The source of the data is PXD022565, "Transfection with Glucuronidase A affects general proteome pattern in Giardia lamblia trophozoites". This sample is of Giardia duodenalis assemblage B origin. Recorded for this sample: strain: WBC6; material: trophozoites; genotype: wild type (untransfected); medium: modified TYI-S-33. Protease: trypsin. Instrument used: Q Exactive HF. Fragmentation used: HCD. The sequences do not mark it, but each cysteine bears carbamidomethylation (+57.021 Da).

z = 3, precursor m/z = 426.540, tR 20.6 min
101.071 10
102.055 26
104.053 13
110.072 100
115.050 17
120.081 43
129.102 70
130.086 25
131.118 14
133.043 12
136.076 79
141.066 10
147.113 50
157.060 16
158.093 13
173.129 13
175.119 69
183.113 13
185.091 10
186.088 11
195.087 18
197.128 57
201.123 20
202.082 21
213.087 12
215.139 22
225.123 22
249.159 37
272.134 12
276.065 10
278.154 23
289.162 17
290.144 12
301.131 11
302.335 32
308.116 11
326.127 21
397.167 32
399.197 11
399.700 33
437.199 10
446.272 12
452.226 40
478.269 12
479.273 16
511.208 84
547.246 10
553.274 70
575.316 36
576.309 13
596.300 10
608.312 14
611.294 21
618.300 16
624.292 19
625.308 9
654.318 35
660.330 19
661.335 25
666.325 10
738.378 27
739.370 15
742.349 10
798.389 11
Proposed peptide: HGMANLTTYNR
Est. probability: 0.99
Formula: C53H84N18O17S
Calculated mass: 1276.5983 Da
Bond coverage: 9 of 10
Observed mass: 1276.598 Da
Order not fixed by the main ion series: H1-G2
Fragment ions: [(175.119, "y1"), (289.162, "y2"), (452.226, "y3"), (553.274, "y4"), (654.318, "y5"), (195.087, "b2"), (326.127, "b3"), (397.167, "b4"), (511.208, "b5"), (624.292, "b6"), (158.093, "y1-NH3"), (272.134, "y2-NH3"), (308.116, "b3-H2O"), (596.300, "a6"), (104.053, "M immonium"), (110.072, "H immonium"), (136.076, "Y immonium")]